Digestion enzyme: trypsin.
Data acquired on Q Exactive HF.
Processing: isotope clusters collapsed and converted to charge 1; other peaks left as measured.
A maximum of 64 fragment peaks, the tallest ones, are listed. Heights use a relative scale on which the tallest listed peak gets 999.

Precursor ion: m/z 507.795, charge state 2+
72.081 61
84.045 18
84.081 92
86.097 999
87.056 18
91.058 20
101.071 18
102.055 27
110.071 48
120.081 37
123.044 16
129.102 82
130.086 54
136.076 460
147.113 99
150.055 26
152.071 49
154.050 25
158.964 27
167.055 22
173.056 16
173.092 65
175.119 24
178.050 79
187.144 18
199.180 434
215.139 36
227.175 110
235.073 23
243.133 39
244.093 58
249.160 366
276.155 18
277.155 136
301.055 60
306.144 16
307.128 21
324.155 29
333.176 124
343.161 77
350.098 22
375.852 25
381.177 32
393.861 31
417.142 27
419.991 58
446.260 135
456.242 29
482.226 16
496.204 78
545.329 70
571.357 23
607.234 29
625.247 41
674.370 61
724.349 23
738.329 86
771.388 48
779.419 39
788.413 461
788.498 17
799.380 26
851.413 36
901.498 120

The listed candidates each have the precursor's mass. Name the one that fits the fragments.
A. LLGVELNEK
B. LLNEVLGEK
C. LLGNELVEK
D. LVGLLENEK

Option B, LLNEVLGEK.

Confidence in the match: 99%
Fragment annotation: 72.081 = immonium V | 84.045 = immonium E-H2O | 84.081 = immonium K-NH3 | 86.097 = immonium L/I | 87.056 = immonium N | 102.055 = immonium E | 129.102 = y1-H2O | 130.086 = y1-NH3 | 147.113 = y1 | 199.180 = a2 | 227.175 = b2 | 244.093 = int NE | 276.155 = y2 | 333.176 = y3 | 343.161 = int NEV | 446.260 = y4 | 456.242 = int LNEV | 545.329 = y5 | 674.370 = y6 | 771.388 = y7-NH3 | 788.413 = y7 | 901.498 = y8